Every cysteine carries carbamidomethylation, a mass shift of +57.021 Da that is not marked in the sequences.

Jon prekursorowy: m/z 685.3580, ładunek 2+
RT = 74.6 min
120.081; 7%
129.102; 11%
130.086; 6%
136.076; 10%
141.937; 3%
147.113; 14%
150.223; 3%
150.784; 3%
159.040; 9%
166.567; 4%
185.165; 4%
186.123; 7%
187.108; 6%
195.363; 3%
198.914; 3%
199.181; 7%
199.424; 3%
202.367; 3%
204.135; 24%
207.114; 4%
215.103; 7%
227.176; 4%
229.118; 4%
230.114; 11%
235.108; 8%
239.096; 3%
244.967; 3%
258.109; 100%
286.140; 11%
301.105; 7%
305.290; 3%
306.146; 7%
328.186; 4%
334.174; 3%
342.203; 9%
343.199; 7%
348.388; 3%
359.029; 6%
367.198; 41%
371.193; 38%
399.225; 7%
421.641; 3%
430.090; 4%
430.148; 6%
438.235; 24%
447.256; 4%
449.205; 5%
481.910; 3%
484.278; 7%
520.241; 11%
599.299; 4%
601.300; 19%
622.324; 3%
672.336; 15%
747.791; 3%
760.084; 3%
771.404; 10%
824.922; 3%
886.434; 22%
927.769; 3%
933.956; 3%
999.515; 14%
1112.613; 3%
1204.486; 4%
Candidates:
#1 [Carbamyl]-DVLLDVAYAYGK	very strong
Modified residues: carbamylation on the N-terminus; Precursor mass error: +6.5 ppm; Intensity explained: 81%; Backbone bonds with an ion: 11 of 11; Taxon: Homo sapiens; Measured neutral mass: 1368.701 Da; Residues the ladder does not order: none
Fragment ions:
147.113  y1 +K
204.135  y2 +G
367.198  y3 +Y
438.235  y4 +A
601.300  y5 +Y
672.336  y6 +A
771.404  y7 +V
886.434  y8 +D
999.515  y9 +L
159.040  b1 +[Carbamyl]-D
258.109  b2 +V
371.193  b3 +L
484.278  b4 +L
599.299  b5 +D
129.102  y1-H2O
130.086  y1-NH3
186.123  y2-H2O
187.108  y2-NH3
230.114  a2
343.199  a3
199.181  int(LL-CO)
207.114  int(AY-CO)
215.103  int(DV)
227.176  int(LL)
229.118  int(LD)
235.108  int(AY)
286.140  int(DVA)
306.146  int(AYA)
328.186  int(LDV)
334.174  int(VAY)
342.203  int(LLD)
399.225  int(LDVA)
449.205  int(DVAY)
136.076  Y immonium

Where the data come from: The origin of the sample is Homo sapiens. Experimental condition: clinical group: histologically normal; time: adult; material: kidney; extract: basic reversed-phase peptide fractionation; method: basic reversed-phase fractionation, LTQ Orbitrap Velos; fraction: 21. For digestion, trypsin was used. Dissociation method: HCD.